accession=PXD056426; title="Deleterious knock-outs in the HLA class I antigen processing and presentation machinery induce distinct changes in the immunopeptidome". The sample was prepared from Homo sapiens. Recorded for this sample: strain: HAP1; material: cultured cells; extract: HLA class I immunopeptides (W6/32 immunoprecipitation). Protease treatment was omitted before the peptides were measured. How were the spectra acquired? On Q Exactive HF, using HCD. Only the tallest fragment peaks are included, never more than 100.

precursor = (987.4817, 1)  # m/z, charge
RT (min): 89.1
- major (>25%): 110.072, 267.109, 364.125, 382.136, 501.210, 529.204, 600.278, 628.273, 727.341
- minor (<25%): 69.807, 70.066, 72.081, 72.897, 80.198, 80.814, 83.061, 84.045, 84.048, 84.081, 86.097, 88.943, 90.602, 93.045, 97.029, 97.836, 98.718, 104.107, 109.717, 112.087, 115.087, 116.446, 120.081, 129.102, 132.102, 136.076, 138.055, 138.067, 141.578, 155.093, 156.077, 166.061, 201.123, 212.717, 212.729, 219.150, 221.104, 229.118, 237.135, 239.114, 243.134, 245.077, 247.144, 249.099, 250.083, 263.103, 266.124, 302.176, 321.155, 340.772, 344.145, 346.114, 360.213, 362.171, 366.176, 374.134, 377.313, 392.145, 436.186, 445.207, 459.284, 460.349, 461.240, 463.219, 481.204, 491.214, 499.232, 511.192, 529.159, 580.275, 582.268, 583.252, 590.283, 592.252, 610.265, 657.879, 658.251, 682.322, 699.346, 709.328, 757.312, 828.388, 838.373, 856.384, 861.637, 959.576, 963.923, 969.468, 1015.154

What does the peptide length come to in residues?
Residues: 8.

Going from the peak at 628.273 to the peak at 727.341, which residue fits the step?
They sit 99.068 apart, and that matches valine (V) (residue mass 99.068).

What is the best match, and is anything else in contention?
HEDFVVEL
How sure: 0.99

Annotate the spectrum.
628.273: b5
110.072: imm(H)
529.204: b4
267.109: b2
382.136: b3
600.278: a5
727.341: b6
501.210: a4
856.384: b7
239.114: a2
699.346: a6
392.145: int EDF
86.097: imm(L/I)
362.171: int DFV
491.214: int EDFV
72.081: imm(V)
120.081: imm(F)
610.265: b5-18
263.103: int DF
229.118: int VE
709.328: b6-18
245.077: int ED
828.388: a7
243.134: y2-18
511.192: b4-18
461.240: int DFVV
838.373: b7-18
360.213: y3
201.123: int VE-28
969.468: precursor-18
374.134: int EDF-18
84.045: imm(E-18)
219.150: int FV-28
132.102: y1
459.284: y4
247.144: int FV

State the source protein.
Transcription termination factor 2 (TTF2, Q9UNY4), residues 53 to 60.

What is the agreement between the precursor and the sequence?
The expected m/z is 987.4782, making the error +3.6 ppm.

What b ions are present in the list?
b2, b3, b4, b5, b6 and b7.

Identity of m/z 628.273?
Identity of m/z 628.273: b5 - the first 5 residues (HEDFV), charge 1+.